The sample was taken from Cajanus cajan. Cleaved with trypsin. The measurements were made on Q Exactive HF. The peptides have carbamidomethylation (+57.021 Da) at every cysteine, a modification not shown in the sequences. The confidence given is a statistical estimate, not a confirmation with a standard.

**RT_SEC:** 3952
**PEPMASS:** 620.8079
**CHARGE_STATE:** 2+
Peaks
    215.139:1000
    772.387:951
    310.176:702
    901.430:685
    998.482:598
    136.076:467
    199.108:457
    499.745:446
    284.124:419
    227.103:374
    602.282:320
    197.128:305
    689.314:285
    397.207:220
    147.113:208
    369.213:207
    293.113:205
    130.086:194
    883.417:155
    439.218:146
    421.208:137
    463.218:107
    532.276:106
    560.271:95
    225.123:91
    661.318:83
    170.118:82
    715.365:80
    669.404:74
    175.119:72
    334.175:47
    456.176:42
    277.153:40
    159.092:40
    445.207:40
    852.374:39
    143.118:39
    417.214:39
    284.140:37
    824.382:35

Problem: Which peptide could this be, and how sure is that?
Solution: ELPEGLYEYK (99%)

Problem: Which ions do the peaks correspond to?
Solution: 147.11 = y1 | 310.18 = y2 | 439.22 = y3 | 602.28 = y4 | 715.37 = y5 | 772.39 = y6 | 901.43 = y7 | 998.48 = y8 | 499.75 = y8^2 | 130.09 = y1-NH3 | 421.21 = y3-H2O | 883.42 = y7-H2O | 225.12 = b2-H2O | 215.14 = a2 | 199.11 = internal PE-CO | 227.10 = internal PE | 277.15 = internal LY | 284.12 = internal PEG | 293.11 = internal YE | 334.18 = internal GLY | 397.21 = internal LPEG | 456.18 = internal YEY | 463.22 = internal EGLY | 560.27 = internal PEGLY | 689.31 = internal PEGLYE | 136.08 = immonium Y

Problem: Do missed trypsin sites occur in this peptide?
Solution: No missed sites.